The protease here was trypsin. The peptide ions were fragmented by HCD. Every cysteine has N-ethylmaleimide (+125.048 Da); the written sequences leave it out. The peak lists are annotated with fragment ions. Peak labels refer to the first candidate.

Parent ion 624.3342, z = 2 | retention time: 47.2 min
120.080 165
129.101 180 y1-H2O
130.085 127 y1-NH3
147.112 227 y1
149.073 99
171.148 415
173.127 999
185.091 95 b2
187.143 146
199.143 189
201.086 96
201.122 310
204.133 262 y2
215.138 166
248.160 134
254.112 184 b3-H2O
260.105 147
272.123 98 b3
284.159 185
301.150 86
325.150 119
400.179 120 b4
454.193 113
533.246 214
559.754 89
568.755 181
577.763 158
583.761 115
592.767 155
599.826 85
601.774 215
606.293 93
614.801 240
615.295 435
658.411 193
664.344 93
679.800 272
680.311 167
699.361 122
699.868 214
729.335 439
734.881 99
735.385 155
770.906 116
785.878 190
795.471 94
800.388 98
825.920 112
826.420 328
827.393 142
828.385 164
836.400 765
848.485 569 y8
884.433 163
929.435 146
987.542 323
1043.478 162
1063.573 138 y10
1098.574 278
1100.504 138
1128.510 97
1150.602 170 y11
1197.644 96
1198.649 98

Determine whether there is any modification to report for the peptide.
No modifications to list.

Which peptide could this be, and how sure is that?
PSSQPTYGLLGK - very strong